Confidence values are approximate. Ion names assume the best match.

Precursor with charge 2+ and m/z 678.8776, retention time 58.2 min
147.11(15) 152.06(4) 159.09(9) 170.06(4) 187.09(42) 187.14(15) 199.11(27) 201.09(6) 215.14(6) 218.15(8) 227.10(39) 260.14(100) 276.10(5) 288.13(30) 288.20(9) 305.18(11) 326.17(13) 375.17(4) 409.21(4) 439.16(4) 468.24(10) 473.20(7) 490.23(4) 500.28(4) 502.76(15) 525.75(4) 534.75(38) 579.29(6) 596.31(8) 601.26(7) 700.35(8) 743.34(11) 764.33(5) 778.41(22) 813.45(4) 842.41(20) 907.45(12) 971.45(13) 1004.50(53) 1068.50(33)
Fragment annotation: -
Candidate sequences: unidentified

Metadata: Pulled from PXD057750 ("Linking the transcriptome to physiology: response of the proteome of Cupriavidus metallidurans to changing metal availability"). This one is from Cupriavidus metallidurans CH34. Sample details: medium: Tris-buffered mineral salt medium with sodium gluconate. Digestion protease: trypsin. The fragmentation method was HCD, and the measurements were made on Orbitrap Exploris 480.